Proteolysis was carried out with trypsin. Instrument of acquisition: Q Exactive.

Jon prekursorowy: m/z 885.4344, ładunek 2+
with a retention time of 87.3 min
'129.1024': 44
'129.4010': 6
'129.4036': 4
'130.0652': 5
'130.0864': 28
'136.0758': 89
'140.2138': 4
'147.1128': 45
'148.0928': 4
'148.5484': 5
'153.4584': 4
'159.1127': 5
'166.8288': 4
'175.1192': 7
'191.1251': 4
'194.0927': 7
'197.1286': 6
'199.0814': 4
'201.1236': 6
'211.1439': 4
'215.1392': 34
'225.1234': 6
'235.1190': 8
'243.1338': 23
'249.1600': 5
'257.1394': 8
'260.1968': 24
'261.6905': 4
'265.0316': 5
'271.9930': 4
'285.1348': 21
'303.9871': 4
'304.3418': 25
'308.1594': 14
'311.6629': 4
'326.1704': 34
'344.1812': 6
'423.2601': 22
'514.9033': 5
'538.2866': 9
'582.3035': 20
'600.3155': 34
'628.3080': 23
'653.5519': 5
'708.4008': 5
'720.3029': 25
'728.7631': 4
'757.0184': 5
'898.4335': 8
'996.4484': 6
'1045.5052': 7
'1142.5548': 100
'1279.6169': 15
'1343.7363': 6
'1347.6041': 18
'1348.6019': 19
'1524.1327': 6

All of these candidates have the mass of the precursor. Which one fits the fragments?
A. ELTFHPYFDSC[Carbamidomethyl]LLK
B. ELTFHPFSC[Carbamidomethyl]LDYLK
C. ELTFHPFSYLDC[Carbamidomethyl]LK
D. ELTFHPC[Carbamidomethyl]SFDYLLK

B, that is, ELTFHPFSC[Carbamidomethyl]LDYLK.

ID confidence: secure
Peaks accounted for: 129.1024 -> y1-18; 130.0864 -> y1-17; 136.0758 -> imm Y; 147.1128 -> y1; 215.1392 -> a2; 225.1234 -> b2-18; 235.1190 -> int. HP; 243.1338 -> b2; 257.1394 -> int. FH-28; 260.1968 -> y2; 285.1348 -> int. FH; 326.1704 -> b3-18; 344.1812 -> b3; 423.2601 -> y3; 538.2866 -> y4; 600.3155 -> a5; 628.3080 -> b5; 720.3029 -> int. PFSC[Carbamidomethyl]LD; 898.4335 -> y7; 1045.5052 -> y8; 1142.5548 -> y9; 1279.6169 -> y10; 1347.6041 -> b11; 1348.6019 -> b11 13C